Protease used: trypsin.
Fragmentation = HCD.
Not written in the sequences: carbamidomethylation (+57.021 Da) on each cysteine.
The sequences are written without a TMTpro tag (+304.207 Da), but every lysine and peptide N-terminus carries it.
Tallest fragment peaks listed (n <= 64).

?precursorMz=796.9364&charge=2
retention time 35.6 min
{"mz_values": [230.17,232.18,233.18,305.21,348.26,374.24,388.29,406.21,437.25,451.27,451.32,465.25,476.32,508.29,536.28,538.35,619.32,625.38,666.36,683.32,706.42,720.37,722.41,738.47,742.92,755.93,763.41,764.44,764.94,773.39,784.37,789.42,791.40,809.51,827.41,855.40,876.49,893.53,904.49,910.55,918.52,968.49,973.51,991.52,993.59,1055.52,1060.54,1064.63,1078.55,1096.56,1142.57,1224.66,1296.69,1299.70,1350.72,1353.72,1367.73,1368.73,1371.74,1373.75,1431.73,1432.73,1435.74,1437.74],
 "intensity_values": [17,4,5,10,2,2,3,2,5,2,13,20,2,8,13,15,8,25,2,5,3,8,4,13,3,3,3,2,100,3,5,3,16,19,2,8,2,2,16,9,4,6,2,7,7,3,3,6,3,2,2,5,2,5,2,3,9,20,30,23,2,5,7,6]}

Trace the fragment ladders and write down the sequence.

The precursor at m/z 796.9364 with charge 2+ has a neutral mass of 1591.858 Da.

Starting from water plus a proton (19.018), the y series reads from the C-terminus:
y1 451.32: +432.30 = K(+304.21)
y2 538.35: +87.03 = S
y3 625.38: +87.03 = S
y4 738.47: +113.09 = L/I
y5 809.51: +71.04 = A
y6 910.55: +101.04 = T
The last y ion falls 682.32 short of MH+, which corresponds to a stretch of undetermined residues

b series, read from the N-terminus, starting from a proton (1.007):
b1 465.25: +464.24 = C(+57.02) with the terminal +304.21
b2 536.28: +71.03 = A
b3 683.32: +147.04 = M(+15.99)
b4 784.37: +101.05 = T
b5 855.40: +71.03 = A
b6 968.49: +113.09 = L/I
b7 1055.52: +87.03 = S
The last b ion falls 519.33 short of MH+ minus water, which corresponds to tentatively K(+304.21) + S, order unknown

CAM[Oxidation]TALSSK, calculated mass 1591.856 Da, is the peptide that was matched. Telling L from I takes more than these masses.

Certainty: 99%
Fragment assignments: 451.32 (y1), 538.35 (y2), 625.38 (y3), 738.47 (y4), 809.51 (y5), 910.55 (y6), 465.25 (b1), 536.28 (b2), 683.32 (b3), 784.37 (b4), 855.40 (b5), 968.49 (b6), 1055.52 (b7), 893.53 (y6-NH3), 993.59 (y7-CH4SO), 1064.63 (y8-CH4SO), 619.32 (b3-CH4SO), 720.37 (b4-CH4SO), 791.40 (b5-CH4SO), 904.49 (b6-CH4SO), 991.52 (b7-CH4SO), 1078.55 (b8-CH4SO), 437.25 (a1), 508.29 (a2), 827.41 (a5), 764.94 (precursor-CH4SO²⁺), 305.21 (cleaved tag)